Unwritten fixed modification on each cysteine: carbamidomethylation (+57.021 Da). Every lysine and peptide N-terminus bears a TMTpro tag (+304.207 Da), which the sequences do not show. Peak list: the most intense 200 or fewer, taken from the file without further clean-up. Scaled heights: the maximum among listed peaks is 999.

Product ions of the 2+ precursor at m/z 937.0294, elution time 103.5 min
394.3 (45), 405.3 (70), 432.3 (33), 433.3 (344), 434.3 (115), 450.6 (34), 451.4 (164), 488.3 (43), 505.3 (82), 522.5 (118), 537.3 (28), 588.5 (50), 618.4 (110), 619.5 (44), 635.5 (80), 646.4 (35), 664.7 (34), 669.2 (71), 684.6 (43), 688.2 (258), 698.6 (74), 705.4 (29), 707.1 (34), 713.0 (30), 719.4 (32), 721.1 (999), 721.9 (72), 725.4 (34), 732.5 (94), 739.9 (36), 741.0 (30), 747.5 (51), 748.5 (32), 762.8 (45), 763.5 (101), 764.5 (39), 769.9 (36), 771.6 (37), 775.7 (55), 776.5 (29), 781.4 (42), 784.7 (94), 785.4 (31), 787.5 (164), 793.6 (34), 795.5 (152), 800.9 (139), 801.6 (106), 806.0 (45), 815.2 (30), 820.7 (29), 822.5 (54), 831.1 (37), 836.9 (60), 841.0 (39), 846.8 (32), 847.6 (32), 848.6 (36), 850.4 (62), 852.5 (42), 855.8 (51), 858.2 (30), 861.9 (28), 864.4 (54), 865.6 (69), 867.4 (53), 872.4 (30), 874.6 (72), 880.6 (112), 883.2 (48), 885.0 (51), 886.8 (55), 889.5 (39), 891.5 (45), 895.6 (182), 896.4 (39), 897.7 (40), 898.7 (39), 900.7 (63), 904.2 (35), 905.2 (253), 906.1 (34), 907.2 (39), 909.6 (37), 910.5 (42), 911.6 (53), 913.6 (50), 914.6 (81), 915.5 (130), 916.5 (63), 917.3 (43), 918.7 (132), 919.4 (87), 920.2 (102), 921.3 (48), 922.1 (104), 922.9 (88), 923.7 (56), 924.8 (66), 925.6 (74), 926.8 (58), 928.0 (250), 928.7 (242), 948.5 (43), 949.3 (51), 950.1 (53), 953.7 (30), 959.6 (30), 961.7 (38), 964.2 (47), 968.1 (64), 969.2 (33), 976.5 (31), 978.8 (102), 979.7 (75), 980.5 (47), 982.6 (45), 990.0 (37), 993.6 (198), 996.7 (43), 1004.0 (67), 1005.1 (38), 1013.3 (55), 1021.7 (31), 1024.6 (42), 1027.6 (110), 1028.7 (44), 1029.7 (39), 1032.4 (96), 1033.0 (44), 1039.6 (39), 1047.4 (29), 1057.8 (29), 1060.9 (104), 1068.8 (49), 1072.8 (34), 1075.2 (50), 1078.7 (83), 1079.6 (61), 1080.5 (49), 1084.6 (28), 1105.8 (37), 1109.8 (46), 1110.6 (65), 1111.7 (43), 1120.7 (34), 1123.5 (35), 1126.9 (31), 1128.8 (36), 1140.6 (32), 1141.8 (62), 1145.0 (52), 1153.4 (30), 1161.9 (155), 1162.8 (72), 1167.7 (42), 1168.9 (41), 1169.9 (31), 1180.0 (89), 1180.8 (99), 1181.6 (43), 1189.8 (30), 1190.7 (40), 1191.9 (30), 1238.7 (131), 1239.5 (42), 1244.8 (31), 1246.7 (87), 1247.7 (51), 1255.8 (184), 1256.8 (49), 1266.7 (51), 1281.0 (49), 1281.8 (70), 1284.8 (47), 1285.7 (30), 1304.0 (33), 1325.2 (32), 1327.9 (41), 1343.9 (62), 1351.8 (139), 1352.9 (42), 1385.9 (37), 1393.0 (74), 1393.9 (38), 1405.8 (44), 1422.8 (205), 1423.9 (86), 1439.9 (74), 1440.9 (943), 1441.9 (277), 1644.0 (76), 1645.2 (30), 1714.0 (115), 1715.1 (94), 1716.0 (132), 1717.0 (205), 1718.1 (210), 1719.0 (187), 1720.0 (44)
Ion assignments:
| m/z | ion |
|---|---|
| 451.4 | y1 +K |
| 522.5 | y2 +A |
| 635.5 | y3 +L |
| 763.5 | y4 +Q |
| 978.8 | y6 +SQ |
| 1141.8 | y7 +Y |
| 1255.8 | y8 +N |
| 1439.9 | y10 +AI |
| 505.3 | b2 +EA |
| 618.4 | b3 +I |
| 732.5 | b4 +N |
| 895.6 | b5 +Y |
| 982.6 | b6 +S |
| 1110.6 | b7 +Q |
| 1238.7 | b8 +Q |
| 1351.8 | b9 +L |
| 1422.8 | b10 +A |
| 433.3 | y1-H2O |
| 874.6 | y5-NH3 |
| 1405.8 | b10-NH3 |
| 928.0 | precursor-H2O++ |
| 619.5 | b3 iso1 |
| 764.5 | y4 iso1 |
| 979.7 | y6 iso1 |
| 1111.7 | b7 iso1 |
| 1239.5 | b8 iso1 |
| 1256.8 | y8 iso1 |
| 1352.9 | b9 iso1 |
| 1423.9 | b10 iso1 |
ID: EAINYSQQLAK - 0.99
Modified residues: only the fixed ones
Formula: C71[13C]14H139N17[15N]4O25
Precursor error: -8.5 ppm
Backbone bonds with an ion: 10 of 10
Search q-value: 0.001
Source protein: Centrosomal protein of 290 kDa (CEP290, O15078)
Observed mass: 1872.044 Da
Stretches of unproven order: none

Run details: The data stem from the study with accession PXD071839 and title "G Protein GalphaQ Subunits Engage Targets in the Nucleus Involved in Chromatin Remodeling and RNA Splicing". The sample was sourced from Homo sapiens. The sample: strain: HEK293A; material: cells; extract: streptavidin pulldown of biotinylated proteins; multiplexed conditions: Galphaq(Q209L)-TurboID, Galphaq(wild type)-TurboID, TurboID-CaaX control. The peptides come from proteins digested with trypsin. Instrument and fragmentation method: Orbitrap Fusion, CID. Low-resolution MS/MS; allow 0.5 m/z on fragment masses.